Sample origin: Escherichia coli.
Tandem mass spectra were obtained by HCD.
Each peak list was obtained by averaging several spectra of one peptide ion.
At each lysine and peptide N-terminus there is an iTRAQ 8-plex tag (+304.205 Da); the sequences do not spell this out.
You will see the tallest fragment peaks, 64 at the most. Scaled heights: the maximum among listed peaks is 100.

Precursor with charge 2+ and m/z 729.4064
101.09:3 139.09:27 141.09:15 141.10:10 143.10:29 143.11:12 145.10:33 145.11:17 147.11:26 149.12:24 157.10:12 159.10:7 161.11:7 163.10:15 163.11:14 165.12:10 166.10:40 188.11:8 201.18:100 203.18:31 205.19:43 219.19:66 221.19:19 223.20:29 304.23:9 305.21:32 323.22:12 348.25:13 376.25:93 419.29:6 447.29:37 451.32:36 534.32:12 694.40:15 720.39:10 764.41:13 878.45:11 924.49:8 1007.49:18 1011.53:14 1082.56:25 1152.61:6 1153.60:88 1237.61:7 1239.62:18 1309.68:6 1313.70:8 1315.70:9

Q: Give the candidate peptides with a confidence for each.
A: AASTENEK
How sure: 0.99

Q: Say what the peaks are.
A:
y1	451.32
y3	694.40
y5	924.49
y6	1011.53
y7	1082.56
b1	376.25
b2	447.29
b3	534.32
b5	764.41
b6	878.45
b7	1007.49
a1	348.25
a2	419.29
prec-H2O 2+	720.39
tag ion	305.21